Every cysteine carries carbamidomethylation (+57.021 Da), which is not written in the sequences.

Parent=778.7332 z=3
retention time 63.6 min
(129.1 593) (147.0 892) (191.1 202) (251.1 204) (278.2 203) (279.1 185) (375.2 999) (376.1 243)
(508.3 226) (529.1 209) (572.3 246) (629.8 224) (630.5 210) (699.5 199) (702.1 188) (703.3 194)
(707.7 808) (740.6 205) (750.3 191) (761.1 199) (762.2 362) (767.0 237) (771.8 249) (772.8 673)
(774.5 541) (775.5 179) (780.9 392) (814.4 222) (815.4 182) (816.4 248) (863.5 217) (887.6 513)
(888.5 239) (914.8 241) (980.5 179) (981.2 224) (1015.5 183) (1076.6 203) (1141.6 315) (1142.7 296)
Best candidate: VDSQIRDFDNEKLAQSLPMK
P(correct): 99%
Alternatives: none
Mods: none
Formula: C100H164N28O34S
Theoretical neutral mass: 2333.1685 Da
Precursor mass error: +3.9 ppm
Share of listed intensity explained: 65%
Cleavages seen: 11 of 19
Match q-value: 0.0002
From protein: Outer membrane protein assembly factor BamA (bamA, A0ABU5LVK4)
Precursor neutral mass: 2333.178 Da
Order taken from the database: V1-D2, S3-R6, F8-D9, N10-E11, Q15-L17
Assigned peaks: [(147.0, "y1"), (278.2, "y2"), (375.2, "y3"), (703.3, "y6"), (774.5, "y7"), (887.6, "y8"), (1015.5, "y9"), (508.3, "y9++"), (761.1, "y13++"), (707.7, "y18+++"), (699.5, "b6"), (814.4, "b7"), (1076.6, "b9"), (780.9, "b13++"), (816.4, "b14++"), (980.5, "b17++"), (129.1, "y1-H2O"), (772.8, "precursor-H2O+++"), (376.1, "y3 13C"), (775.5, "y7 13C"), (888.5, "y8 13C")]

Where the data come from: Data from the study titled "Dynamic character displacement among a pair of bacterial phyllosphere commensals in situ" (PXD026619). The study covers Rhizobium sp. Leaf68 and Sphingomonas sp. Leaf257. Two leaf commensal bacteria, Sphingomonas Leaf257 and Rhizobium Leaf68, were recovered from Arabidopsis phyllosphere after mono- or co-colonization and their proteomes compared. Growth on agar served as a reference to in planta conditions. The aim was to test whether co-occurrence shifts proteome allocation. The protease used was trypsin. Spectra from Orbitrap Fusion, fragmentation method HCD. The fragment scans are low resolution (about ±0.5 m/z).